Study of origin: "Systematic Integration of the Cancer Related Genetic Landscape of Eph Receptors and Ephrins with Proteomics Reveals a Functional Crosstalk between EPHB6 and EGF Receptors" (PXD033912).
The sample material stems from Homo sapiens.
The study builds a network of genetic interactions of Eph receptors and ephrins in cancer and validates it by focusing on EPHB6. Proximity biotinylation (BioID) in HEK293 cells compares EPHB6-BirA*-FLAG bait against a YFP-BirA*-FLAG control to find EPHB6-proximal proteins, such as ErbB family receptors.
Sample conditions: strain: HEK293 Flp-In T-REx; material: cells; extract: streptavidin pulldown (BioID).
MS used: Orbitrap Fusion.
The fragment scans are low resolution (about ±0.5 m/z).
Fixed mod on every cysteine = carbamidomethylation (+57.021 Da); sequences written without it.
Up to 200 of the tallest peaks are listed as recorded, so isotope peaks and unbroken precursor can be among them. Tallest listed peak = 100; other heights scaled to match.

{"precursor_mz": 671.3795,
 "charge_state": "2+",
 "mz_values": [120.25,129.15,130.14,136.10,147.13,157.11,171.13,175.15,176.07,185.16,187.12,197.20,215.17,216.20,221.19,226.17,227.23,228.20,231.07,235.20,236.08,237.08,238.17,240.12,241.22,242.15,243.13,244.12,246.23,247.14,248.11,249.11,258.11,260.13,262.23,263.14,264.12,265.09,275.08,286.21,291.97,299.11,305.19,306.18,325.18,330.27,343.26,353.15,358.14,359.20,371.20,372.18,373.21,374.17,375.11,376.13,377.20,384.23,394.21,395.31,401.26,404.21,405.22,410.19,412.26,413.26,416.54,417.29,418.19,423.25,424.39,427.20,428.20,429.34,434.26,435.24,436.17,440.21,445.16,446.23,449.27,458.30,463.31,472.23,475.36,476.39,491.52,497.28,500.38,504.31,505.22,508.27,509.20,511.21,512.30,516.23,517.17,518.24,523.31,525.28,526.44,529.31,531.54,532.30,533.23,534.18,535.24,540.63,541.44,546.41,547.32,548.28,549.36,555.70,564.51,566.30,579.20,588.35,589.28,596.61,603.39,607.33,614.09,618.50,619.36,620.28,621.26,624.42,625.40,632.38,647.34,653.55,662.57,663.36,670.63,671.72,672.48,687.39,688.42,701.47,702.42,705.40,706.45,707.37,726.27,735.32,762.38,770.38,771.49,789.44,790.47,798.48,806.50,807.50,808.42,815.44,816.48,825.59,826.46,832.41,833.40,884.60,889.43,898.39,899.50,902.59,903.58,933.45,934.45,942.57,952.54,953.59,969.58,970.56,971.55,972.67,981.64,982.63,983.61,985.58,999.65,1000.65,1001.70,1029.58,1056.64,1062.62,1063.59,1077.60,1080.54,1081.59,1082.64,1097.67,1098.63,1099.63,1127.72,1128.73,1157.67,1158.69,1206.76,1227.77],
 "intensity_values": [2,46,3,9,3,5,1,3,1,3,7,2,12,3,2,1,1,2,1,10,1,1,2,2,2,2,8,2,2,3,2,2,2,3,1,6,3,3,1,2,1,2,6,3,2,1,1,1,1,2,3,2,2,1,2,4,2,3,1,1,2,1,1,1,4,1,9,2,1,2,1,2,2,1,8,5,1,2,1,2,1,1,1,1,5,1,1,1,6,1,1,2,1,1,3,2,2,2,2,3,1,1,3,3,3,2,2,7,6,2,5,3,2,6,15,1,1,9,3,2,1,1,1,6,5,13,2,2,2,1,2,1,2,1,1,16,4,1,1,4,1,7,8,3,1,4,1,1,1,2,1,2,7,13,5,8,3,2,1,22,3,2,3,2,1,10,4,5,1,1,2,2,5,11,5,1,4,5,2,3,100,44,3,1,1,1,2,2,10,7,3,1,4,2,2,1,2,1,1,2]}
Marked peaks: 999.65 -> y9; 1000.65 -> y9+i; 564.51 -> y10^2; 215.17 -> b2; 1080.54 -> b10; 902.59 -> y8; 588.35 -> y5; 815.44 -> y7; 187.12 -> a2; 1081.59 -> b10+i; 157.11 -> y1-H2O; 982.63 -> y9-NH3; 475.36 -> y4; 376.13 -> y3; 981.64 -> y9-H2O; 701.47 -> y6; 903.58 -> y8+i; 412.26 -> a4; 175.15 -> y1; 816.48 -> y7+i; 589.28 -> y5+i; 624.42 -> b6-NH3; 1063.59 -> b10-NH3; 1127.72 -> y10; 983.61 -> y9-NH3+i; 377.20 -> y3+i; 702.42 -> y6+i; 1128.73 -> y10+i; 476.39 -> y4+i
Best candidate: N(deam)VKPSNILVNSR (prob. 0.85); or DVKPSNILVNSR (prob. 0.15)
Formula: C57H100N18O19
Precursor neutral mass: 1340.744 Da
Order not fixed by the main ion series: N1-V2